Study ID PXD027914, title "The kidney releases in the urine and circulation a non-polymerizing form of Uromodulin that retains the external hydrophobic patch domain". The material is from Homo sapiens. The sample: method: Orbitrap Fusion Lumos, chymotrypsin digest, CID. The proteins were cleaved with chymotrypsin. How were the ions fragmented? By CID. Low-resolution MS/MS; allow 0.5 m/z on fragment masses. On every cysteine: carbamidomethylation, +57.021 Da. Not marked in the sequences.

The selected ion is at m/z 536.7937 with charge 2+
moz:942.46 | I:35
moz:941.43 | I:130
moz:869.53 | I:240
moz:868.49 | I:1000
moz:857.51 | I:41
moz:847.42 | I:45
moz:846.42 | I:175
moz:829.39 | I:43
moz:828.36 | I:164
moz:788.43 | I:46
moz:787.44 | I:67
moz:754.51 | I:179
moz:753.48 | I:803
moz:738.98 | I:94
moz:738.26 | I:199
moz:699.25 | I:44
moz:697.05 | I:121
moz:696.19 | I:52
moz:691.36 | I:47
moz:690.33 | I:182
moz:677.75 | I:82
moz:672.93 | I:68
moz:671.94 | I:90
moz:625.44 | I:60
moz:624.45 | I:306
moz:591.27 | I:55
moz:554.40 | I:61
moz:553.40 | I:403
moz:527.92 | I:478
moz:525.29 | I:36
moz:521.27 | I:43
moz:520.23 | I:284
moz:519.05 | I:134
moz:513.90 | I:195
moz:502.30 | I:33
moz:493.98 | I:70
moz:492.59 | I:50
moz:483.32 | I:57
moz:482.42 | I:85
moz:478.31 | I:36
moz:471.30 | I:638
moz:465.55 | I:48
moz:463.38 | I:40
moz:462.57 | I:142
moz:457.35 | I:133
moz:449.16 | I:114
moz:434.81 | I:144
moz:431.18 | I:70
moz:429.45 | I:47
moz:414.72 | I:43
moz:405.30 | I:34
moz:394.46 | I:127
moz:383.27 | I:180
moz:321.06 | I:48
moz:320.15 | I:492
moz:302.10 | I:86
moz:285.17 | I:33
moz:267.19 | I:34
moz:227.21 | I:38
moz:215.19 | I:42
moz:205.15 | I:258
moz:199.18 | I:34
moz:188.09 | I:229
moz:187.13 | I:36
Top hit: ILRVAAEDW
Confidence in the match: 99%
Modified residues: none
Theoretical neutral mass: 1071.5713 Da
Bond coverage: 7 of 8
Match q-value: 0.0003
Termini: one end was not made by the enzyme
Residues whose order the peaks leave open: none
Identified fragments:
187.13,y1-H2O
188.09,y1-NH3
199.18,a2
205.15,y1
227.21,b2
302.10,y2-H2O
320.15,y2
383.27,b3
431.18,y3-H2O
434.81,b8++
449.16,y3
471.30,y8-H2O++
482.42,b4
502.30,y4-H2O
520.23,y4
521.27,y4 M+1
527.92,precursor-H2O++
553.40,b5
554.40,b5 M+1
591.27,y5
624.45,b6
625.44,b6 M+1
690.33,y6
691.36,y6 M+1
753.48,b7
754.51,b7 M+1
828.36,y7-H2O
846.42,y7
847.42,y7 M+1
868.49,b8
869.53,b8 M+1
941.43,y8-H2O